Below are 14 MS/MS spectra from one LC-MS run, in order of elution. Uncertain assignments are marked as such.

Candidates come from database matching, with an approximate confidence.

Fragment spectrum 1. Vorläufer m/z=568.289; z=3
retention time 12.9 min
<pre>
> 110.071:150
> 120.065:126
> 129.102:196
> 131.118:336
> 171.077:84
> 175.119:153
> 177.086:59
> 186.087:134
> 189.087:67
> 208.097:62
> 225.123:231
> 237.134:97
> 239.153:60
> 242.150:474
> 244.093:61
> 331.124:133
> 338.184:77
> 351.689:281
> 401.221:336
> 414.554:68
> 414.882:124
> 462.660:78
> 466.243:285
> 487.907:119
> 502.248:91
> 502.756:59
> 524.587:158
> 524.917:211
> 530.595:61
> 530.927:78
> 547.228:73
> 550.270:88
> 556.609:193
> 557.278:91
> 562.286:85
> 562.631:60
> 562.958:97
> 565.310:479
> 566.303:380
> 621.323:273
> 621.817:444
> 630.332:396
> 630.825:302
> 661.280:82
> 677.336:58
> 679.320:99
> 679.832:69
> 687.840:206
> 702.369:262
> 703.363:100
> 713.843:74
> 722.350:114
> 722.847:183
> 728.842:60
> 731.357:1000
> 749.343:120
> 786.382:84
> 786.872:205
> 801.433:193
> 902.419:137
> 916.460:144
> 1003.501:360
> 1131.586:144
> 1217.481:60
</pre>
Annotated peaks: 175.119 is y1 +R | 338.184 is y2 +Y | 466.243 is y3 +Q | 565.310 is y4 +V | 702.369 is y5 +H | 351.689 is y5^2+ | 801.433 is y6 +V | 401.221 is y6^2+ | 916.460 is y7 +D | 1003.501 is y8 +S | 502.248 is y8^2+ | 1131.586 is y9 +K | 566.303 is y9^2+ | 630.332 is y10^2+ +Q | 687.840 is y11^2+ +N[+0.9840] | 731.357 is y12^2+ +S | 487.907 is y12^3+ | 530.595 is y13^3+ +Q | 242.150 is b2 +LQ | 902.419 is b8 | 621.323 is y10-H2O^2+ | 621.817 is y10-NH3^2+ | 679.320 is y11-NH3^2+ | 722.350 is y12-H2O^2+ | 722.847 is y12-NH3^2+ | 786.382 is y13-H2O^2+ | 786.872 is y13-NH3^2+ | 225.123 is b2-NH3 | 562.286 is prec-H2O^3+ | 237.134 is int(VH) | 244.093 is int(N[+0.9840]Q) | 331.124 is int(QSN[+0.9840]) | 110.071 is Imm-H | 530.927 is y13^3+ 13C
What it could be: {"LQSN[+0.9840]QKSDVHVQYR": 0.80, "LQSNQ[+0.9840]KSDVHVQYR": 0.20}
The fragments leave the site open.

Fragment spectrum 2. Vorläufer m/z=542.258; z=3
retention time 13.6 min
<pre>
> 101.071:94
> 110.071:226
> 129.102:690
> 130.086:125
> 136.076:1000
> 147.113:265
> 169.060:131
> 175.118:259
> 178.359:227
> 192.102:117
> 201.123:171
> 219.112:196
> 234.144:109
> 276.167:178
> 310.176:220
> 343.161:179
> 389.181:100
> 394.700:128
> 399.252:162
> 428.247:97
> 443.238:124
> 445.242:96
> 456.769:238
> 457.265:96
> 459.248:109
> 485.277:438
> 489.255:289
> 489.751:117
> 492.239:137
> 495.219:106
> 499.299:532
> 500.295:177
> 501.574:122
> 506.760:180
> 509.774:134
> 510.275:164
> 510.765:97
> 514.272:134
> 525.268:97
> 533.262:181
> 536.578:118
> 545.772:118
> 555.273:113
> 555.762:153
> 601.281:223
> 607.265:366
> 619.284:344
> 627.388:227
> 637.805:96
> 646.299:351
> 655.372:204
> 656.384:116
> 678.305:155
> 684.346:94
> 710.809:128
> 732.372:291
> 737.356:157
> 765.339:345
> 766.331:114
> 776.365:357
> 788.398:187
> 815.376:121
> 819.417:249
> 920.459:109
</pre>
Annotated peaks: 147.113 is y1 +K | 234.144 is y2 +S | 492.239 is y5 +GSN | 607.265 is y6 +N[+0.9840] | 678.305 is y7 +A | 765.339 is y8 +S | 619.284 is b5 | 732.372 is b6 +L | 129.102 is y1-H2O | 130.086 is y1-NH3 | 601.281 is b5-H2O | 536.578 is prec-NH3^3+ | 101.071 is Imm-Q
What it could be: {"M[+15.9949]RDLSLQSAN[+0.9840]GSNSK": 0.98}
Modified residues: oxidation on M1 and deamidation on N10
Calculated mass: 1623.7522 Da

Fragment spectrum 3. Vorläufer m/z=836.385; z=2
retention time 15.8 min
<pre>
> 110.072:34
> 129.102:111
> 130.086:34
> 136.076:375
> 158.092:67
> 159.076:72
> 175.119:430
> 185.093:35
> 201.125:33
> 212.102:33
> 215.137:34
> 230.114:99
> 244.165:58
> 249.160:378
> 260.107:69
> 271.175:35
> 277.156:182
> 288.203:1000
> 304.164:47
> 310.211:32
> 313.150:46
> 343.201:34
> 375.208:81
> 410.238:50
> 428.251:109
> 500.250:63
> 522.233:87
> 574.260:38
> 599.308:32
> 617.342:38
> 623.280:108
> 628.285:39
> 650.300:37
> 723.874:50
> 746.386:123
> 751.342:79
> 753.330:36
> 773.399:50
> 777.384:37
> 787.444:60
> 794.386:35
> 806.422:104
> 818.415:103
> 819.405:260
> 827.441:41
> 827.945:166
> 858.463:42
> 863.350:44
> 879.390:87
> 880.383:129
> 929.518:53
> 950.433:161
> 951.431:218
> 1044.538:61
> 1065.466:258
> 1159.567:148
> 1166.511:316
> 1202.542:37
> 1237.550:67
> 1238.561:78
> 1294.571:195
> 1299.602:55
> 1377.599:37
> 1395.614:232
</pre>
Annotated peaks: 175.119 is y1 +R | 304.164 is y2 +E | 522.233 is y4 +SM | 623.280 is y5 +T | 751.342 is y6 +Q | 880.383 is y7 +Q[+0.9840] | 951.431 is y8 +A | 1065.466 is y9 +N | 1166.511 is y10 +T | 1294.571 is y12 +GA | 1395.614 is y13 +T | 277.156 is b2 +YL | 158.092 is y1-NH3 | 863.350 is y7-NH3 | 1377.599 is y13-H2O | 249.160 is a2 | 159.076 is int(TG) | 212.102 is int(QT-H2O) | 215.137 is int(LT) | 230.114 is int(QT) | 343.201 is int(LTGA) | 136.076 is Imm-Y
What it could be: {"YLTGATNAQ[+0.9840]QTSMER": 0.60, "YLTGATN[+0.9840]AQQTSMER": 0.35}
The fragments leave the site open.

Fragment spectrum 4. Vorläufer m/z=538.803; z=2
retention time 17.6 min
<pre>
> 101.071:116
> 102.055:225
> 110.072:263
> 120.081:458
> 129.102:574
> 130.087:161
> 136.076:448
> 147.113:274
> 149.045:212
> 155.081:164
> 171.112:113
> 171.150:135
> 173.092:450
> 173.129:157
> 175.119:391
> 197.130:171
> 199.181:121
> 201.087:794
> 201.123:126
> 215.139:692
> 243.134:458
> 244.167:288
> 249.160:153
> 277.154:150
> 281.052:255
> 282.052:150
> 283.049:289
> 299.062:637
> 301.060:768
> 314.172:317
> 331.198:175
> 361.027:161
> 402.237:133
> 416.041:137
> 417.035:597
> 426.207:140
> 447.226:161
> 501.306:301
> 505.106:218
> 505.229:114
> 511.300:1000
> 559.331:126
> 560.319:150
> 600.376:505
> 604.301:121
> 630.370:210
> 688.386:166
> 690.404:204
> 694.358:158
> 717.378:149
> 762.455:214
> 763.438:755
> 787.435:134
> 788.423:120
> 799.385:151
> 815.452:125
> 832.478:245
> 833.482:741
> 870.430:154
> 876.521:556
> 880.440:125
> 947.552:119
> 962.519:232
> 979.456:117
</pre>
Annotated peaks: 147.113 is y1 +K | 244.167 is y2 +P | 331.198 is y3 +S | 402.237 is y4 +A | 501.306 is y5 +V | 600.376 is y6 +V | 763.438 is y7 +Y | 876.521 is y8 +L | 201.087 is b2 +AE | 314.172 is b3 +L | 129.102 is y1-H2O | 130.087 is y1-NH3 | 173.092 is a2 | 102.055 is Imm-E | 136.076 is Imm-Y
What it could be: {"AELYVVASPK": 0.99}
Modified residues: none
Calculated mass: 1075.5914 Da

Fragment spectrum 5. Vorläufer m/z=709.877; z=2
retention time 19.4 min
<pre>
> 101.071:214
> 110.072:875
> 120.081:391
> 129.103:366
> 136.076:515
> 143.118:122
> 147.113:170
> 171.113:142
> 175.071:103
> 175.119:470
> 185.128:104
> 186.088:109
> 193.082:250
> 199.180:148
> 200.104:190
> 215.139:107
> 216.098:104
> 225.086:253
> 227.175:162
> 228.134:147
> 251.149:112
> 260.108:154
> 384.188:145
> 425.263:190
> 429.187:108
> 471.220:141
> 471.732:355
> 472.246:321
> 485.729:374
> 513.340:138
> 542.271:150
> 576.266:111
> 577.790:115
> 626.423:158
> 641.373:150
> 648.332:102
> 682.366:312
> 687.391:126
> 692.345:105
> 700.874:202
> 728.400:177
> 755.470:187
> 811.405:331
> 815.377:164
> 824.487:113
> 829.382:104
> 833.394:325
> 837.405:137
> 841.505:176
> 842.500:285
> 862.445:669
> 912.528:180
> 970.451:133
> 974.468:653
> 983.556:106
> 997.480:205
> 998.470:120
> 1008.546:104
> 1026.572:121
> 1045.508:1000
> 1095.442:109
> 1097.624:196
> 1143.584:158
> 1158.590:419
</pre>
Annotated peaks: 193.082 is y2 +SS | 576.266 is y6 | 513.340 is b5 | 626.423 is b6 +L | 755.470 is b7 +E | 842.500 is b8 +S | 1026.572 is b10 +PS | 1097.624 is b11 +A | 175.071 is y2-H2O | 824.487 is b8-H2O | 700.874 is prec-NH3^2+ | 101.071 is Imm-Q
What it could be: {"KALSLLESPSAQSS with an M+1 precursor": 0.85}
Modified residues: none
Calculated mass: 1416.7460 Da

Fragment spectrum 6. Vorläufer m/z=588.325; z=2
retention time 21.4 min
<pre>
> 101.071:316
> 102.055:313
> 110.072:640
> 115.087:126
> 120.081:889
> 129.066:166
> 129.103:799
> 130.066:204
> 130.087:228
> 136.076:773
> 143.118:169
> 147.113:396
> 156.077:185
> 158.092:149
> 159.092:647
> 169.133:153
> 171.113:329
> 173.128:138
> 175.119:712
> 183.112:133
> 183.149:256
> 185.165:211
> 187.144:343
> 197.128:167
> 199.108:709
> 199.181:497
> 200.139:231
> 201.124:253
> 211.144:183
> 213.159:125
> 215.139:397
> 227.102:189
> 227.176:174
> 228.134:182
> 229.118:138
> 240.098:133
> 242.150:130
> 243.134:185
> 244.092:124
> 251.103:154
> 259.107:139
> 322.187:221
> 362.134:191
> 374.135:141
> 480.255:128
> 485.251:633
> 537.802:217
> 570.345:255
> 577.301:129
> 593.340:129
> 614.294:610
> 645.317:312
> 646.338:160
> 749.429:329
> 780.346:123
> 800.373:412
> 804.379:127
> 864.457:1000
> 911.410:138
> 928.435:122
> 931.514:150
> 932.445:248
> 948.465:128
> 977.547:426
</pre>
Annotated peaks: 175.119 is y1 +R | 480.255 is y4 +GFT | 593.340 is y5 +I | 749.429 is y7 +GV | 864.457 is y8 +N[+0.9840] | 977.547 is y9 +L | 537.802 is y10^2+ +P | 199.108 is b2 +TP | 158.092 is y1-NH3 | 171.113 is a2 | 120.081 is Imm-F
What it could be: {"TPLN[+0.9840]GVIGFTR": 0.99}
Modified residues: deamidation on N4
Calculated mass: 1174.6346 Da

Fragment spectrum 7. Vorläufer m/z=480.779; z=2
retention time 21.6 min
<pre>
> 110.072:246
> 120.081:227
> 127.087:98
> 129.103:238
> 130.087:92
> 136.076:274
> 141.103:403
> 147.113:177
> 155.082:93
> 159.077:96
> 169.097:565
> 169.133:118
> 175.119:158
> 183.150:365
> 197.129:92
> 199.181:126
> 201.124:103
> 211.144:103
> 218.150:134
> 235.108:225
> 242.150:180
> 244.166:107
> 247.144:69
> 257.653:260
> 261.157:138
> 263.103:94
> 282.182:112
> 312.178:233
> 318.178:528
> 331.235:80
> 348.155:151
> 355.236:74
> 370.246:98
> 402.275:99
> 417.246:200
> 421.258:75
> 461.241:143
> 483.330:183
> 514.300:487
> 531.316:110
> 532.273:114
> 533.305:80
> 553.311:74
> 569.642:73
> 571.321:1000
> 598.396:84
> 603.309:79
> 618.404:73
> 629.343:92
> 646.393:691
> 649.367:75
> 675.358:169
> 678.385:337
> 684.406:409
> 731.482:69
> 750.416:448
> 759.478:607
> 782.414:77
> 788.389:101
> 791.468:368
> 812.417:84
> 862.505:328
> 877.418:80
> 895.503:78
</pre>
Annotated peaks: 147.113 is y1 +K | 261.157 is y3 +GG | 318.178 is y4 +G | 417.246 is y5 +V | 514.300 is y6 +P | 257.653 is y6^2+ | 571.321 is y7 +G | 684.406 is y8 +L | 129.103 is y1-H2O | 130.087 is y1-NH3 | 136.076 is Imm-Y
What it could be: {"YLLGPVGGGK": 0.99}
Modified residues: none
Calculated mass: 959.5440 Da

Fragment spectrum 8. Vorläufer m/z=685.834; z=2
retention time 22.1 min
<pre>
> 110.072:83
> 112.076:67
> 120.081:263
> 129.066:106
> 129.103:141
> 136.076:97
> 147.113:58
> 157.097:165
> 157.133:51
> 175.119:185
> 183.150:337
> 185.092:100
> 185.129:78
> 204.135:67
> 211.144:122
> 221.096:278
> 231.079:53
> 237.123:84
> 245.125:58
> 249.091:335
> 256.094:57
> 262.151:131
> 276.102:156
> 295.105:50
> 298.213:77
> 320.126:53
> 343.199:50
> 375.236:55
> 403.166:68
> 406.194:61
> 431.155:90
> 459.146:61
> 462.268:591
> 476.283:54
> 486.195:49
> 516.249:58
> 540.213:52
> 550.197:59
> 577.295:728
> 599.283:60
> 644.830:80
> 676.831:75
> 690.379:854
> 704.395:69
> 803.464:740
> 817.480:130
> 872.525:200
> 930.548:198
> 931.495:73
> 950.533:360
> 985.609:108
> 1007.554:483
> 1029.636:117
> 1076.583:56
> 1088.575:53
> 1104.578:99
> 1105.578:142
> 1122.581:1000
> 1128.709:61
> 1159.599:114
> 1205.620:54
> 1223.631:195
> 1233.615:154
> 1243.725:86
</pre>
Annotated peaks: 175.119 is y1 +R | 262.151 is y2 +S | 375.236 is y3 +I | 462.268 is y4 +S | 577.295 is y5 +D | 690.379 is y6 +I | 803.464 is y7 +L | 950.533 is y8 +F | 1007.554 is y9 +G | 1122.581 is y10 +N[+0.9840] | 1223.631 is y11 +T | 249.091 is b2 +M[+15.9949]T | 245.125 is y2-NH3 | 1104.578 is y10-H2O | 1205.620 is y11-H2O | 185.092 is b2-CH4SO | 231.079 is b2-H2O | 550.197 is b5-H2O | 221.096 is a2 | 676.831 is prec-H2O^2+ | 320.126 is int(N[+0.9840]GF) | 120.081 is Imm-F
What it could be: {"M[+15.9949]TN[+0.9840]GFLIDSISR": 0.99}
Modified residues: oxidation on M1 and deamidation on N3
Calculated mass: 1369.6548 Da

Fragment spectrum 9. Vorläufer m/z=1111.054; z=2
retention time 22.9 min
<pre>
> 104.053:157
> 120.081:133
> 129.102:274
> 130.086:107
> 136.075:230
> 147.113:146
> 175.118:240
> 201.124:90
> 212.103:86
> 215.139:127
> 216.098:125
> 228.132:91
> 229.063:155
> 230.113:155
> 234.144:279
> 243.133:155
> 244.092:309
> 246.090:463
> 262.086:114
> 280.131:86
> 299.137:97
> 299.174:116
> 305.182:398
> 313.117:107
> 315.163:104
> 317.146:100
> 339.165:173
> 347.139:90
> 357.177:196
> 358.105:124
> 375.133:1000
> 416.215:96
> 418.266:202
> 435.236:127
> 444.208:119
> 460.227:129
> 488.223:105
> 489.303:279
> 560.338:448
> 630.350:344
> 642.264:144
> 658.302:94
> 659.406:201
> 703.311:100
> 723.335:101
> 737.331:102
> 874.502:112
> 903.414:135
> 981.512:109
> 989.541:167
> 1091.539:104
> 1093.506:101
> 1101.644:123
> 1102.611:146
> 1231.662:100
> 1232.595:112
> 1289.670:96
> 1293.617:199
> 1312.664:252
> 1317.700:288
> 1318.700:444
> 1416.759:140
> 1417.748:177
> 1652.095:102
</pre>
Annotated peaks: 147.113 is y1 +K | 234.144 is y2 +S | 305.182 is y3 +A | 418.266 is y4 +L | 489.303 is y5 +A | 560.338 is y6 +A | 659.406 is y7 +V | 874.502 is y9 +SQ | 989.541 is y10 +N[+0.9840] | 1102.611 is y11 +L | 1231.662 is y12 +E | 1318.700 is y13 +S | 1417.748 is y14 +V | 246.090 is b2 +MN | 375.133 is b3 +E | 488.223 is b4 +I | 903.414 is b8 | 1232.595 is b11 +SEL | 129.102 is y1-H2O | 130.086 is y1-NH3 | 229.063 is b2-NH3 | 358.105 is b3-NH3 | 347.139 is a3 | 201.124 is int(IS) | 212.103 is int(TQ-H2O) | 215.139 is int(EI-CO) | 216.098 is int(SQ) | 228.132 is int(QV) | 230.113 is int(TQ) | 243.133 is int(EI) | 244.092 is int(NE) | 299.137 is int(STQ-H2O) | 299.174 is int(QVA) | 317.146 is int(STQ) | 339.165 is int(NEI-H2O) | 357.177 is int(NEI) | 416.215 is int(STQV) | 444.208 is int(NEIS) | 104.053 is Imm-M
What it could be: {"MNEISTQVSELN[+0.9840]SQVAALASK": 0.98}
Modified residues: deamidation on N12
Calculated mass: 2220.0944 Da

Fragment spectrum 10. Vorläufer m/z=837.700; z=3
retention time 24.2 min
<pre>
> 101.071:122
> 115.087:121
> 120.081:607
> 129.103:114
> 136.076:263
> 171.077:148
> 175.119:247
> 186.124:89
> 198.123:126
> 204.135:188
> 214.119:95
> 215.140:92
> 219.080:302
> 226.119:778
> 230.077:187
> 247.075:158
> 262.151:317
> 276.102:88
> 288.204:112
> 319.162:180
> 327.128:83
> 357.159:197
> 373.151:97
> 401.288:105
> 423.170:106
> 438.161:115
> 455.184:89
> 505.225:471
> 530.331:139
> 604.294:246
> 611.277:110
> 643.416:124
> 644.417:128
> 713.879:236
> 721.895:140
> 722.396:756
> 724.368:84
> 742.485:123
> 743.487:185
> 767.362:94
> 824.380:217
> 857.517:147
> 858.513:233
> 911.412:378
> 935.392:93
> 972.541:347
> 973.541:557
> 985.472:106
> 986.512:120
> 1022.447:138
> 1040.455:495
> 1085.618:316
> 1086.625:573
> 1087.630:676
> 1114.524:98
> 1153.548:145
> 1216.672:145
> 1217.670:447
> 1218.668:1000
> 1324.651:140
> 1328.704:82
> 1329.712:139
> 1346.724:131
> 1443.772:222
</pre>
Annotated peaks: 204.135 is y2 +GK | 319.162 is y3 +D | 505.225 is y5 +GE | 604.294 is y6 +V | 767.362 is y7 +Y | 824.380 is y8 +G | 911.412 is y9 +S | 1040.455 is y10 +E | 1153.548 is y11 +I | 247.075 is b2 +DM | 935.392 is b8 | 129.103 is y1-H2O | 186.124 is y2-H2O | 1022.447 is y10-H2O | 219.080 is a2 | 423.170 is int(FM[+15.9949]Q) | 101.071 is Imm-Q | 120.081 is Imm-F | 136.076 is Imm-Y
What it could be: {"DMFDNVNVFM[+15.9949]QIESGYVGEDGK with an M+1 precursor": 0.98}
Modified residues: oxidation on M10
Calculated mass: 2509.0777 Da

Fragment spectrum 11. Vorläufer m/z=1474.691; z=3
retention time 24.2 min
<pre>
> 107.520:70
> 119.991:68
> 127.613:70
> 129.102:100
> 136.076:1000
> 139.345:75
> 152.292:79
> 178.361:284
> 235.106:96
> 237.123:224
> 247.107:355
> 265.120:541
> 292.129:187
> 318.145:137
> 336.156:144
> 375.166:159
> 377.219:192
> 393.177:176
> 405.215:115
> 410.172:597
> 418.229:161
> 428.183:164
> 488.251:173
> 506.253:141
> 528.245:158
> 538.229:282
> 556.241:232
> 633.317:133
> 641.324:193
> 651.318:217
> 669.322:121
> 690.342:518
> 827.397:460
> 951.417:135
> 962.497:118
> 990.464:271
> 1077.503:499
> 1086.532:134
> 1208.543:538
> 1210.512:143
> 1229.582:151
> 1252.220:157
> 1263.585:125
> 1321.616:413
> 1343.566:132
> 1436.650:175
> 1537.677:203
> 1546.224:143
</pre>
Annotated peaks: 418.229 is y4 | 633.317 is y6 +NT | 690.342 is y7 +G | 827.397 is y8 +H | 990.464 is y9 +Y | 1077.503 is y10 +S | 1208.543 is y11 +M | 1321.616 is y12 +I | 1436.650 is y13 +D | 1537.677 is y14 +T | 1263.585 is y24^2+ | 265.120 is b2 +YT | 428.183 is b3 +Y | 556.241 is b5 +AG | 669.322 is b6 +I | 129.102 is y1-H2O | 247.107 is b2-H2O | 410.172 is b3-H2O | 538.229 is b5-H2O | 651.318 is b6-H2O | 237.123 is a2 | 528.245 is a5 | 235.106 is int(YA) | 292.129 is int(YAG) | 318.145 is int(TYA-H2O) | 336.156 is int(TYA) | 393.177 is int(TYAG) | 405.215 is int(YAGI) | 136.076 is Imm-Y
What it could be: {"YTYAGIGGTYGEVTYGKNDGALGVITDFTDIMSYHGNTAAEK with an M+1 precursor": 0.90}
Modified residues: none
Calculated mass: 4420.0482 Da

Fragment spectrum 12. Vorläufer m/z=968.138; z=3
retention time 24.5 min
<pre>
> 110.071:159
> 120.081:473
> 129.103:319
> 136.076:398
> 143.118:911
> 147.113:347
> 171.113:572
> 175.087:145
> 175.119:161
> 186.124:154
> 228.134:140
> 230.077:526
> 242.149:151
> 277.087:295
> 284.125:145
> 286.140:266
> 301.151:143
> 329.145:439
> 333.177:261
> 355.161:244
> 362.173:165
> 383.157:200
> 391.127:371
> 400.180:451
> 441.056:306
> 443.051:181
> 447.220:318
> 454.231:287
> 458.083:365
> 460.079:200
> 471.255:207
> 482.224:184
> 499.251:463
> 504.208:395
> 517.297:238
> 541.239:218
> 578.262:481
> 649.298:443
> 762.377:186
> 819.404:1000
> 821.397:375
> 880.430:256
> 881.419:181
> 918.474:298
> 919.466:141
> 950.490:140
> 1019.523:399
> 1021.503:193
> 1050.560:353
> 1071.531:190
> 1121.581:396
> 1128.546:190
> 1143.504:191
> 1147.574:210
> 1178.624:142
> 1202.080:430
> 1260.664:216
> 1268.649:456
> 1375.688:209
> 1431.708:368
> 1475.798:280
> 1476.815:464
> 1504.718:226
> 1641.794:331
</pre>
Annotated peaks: 147.113 is y1 +K | 333.177 is y3 +GE | 447.220 is y4 +N | 578.262 is y5 +M | 649.298 is y6 +A | 762.377 is y7 +L | 819.404 is y8 +G | 918.474 is y9 +V | 1019.523 is y10 +T | 1147.574 is y11 +Q | 1260.664 is y12 +I | 1375.688 is y13 +D | 1641.794 is y15 +HE | 821.397 is y15^2+ | 1021.503 is y19^2+ | 1128.546 is y21^2+ +DV | 1202.080 is y22^2+ +F | 171.113 is b2 +AV | 286.140 is b3 +D | 400.180 is b4 +N | 499.251 is b5 +V | 129.103 is y1-H2O | 383.157 is b4-NH3 | 482.224 is b5-NH3 | 143.118 is a2 | 471.255 is a5 | 230.077 is int(DN) | 242.149 is int(IQ) | 329.145 is int(VDN) | 362.173 is int(VFD) | 110.071 is Imm-H | 120.081 is Imm-F
What it could be: {"AVDNVFDVVDSVHEDIQTVGLAMNGEK with an M+1 precursor": 0.99}
Modified residues: none
Calculated mass: 2900.3862 Da

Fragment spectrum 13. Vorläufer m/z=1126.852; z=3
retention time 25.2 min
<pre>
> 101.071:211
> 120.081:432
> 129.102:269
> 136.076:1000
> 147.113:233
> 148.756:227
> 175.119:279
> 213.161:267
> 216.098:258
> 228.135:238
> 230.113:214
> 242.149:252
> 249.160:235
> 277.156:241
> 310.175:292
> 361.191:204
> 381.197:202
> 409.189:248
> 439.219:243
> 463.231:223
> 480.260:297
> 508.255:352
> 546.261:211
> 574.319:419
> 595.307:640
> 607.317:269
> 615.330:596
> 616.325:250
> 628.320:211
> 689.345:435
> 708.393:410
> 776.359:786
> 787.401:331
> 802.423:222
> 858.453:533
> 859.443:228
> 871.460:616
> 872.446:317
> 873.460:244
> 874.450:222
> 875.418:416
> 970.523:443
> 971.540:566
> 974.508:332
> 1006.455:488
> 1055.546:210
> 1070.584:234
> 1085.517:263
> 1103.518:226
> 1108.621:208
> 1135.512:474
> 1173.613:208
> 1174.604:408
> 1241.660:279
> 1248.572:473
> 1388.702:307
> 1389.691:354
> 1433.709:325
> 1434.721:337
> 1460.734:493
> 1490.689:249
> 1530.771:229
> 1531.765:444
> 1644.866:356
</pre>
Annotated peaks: 147.113 is y1 +K | 310.175 is y2 +Y | 439.219 is y3 +E | 595.307 is y5 +GV | 708.393 is y6 +L | 871.460 is y7 +Y | 970.523 is y8 +V | 277.156 is b2 +LY | 129.102 is y1-H2O | 249.160 is a2 | 230.113 is int(TGA) | 101.071 is Imm-Q | 136.076 is Imm-Y
What it could be: {"LYAGYEYVM[+15.9949]QEANTGADEDGTLVYLGVEYK with an M+1 precursor": 0.85}
Modified residues: oxidation on M9
Calculated mass: 3376.5333 Da

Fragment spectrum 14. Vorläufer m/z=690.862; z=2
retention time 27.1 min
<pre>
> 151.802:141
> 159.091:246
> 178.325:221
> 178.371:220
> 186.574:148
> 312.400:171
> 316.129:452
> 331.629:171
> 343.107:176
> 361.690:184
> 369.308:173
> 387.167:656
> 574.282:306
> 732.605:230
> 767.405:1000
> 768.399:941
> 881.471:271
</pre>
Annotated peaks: 574.282 is y6 | 768.399 is y8 +PP | 881.471 is y9 +L | 316.129 is b2 +WE | 387.167 is b3 +A | 159.091 is Imm-W
What it could be: {"WEAILPPPN[+0.9840]GTGK": 0.80}

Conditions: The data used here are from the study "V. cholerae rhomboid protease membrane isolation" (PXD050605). Sample source (organism): Vibrio cholerae O1 biovar El Tor str. N16961. Conditions of this sample: strain: N16961; material: membrane fraction; fraction: gel band 10. Proteins were subjected to digestion with trypsin. The spectra were recorded on Orbitrap Fusion Lumos.